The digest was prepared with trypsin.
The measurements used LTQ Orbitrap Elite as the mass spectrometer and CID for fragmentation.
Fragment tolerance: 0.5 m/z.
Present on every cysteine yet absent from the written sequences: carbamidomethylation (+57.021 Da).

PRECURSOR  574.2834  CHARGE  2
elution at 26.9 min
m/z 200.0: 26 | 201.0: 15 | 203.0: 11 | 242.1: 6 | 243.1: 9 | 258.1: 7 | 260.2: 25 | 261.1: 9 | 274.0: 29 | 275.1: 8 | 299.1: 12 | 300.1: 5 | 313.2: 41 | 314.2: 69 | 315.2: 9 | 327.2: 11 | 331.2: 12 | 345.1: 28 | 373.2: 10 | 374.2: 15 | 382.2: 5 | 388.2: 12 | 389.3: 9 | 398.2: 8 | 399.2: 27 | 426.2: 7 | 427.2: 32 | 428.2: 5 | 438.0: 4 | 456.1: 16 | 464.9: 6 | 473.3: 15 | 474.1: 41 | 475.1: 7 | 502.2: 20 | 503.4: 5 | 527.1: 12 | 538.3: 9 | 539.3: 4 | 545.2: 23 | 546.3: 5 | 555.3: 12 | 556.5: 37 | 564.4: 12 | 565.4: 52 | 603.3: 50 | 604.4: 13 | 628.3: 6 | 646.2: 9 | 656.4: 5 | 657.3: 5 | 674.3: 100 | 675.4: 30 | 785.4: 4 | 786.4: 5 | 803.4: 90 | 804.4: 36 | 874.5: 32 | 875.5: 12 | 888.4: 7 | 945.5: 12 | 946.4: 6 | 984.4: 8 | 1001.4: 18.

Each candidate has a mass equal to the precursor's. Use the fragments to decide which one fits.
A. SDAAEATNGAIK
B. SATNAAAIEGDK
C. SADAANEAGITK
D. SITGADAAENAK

Choose A, SDAAEATNGAIK. Counting the matched b and y ions gives 19 for A, 4 for B, 6 for C and 5 for D.

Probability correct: 99%
Annotation:
674.3 → y7
803.4 → y8
314.2 → y3-NH3
565.4 → parent-H2O++
603.3 → y6
474.1 → b5
313.2 → y3-H2O
804.4 → y8 iso1
874.5 → y9
675.4 → y7 iso1
274.0 → b3
345.1 → b4
260.2 → y2
545.2 → b6
502.2 → y5
1001.4 → b11
456.1 → b5-H2O
473.3 → y10++
604.4 → y6 iso1
875.5 → y9 iso1
331.2 → y3
388.2 → y4
945.5 → y10
527.1 → b6-H2O
203.0 → b2
327.2 → b4-H2O
243.1 → y2-NH3
646.2 → b7
984.4 → b11-NH3
888.4 → b10
475.1 → b5 iso1
628.3 → b7-H2O
946.4 → y10 iso1
242.1 → y2-H2O
656.4 → y7-H2O
546.3 → b6 iso1
786.4 → y8-NH3
785.4 → y8-H2O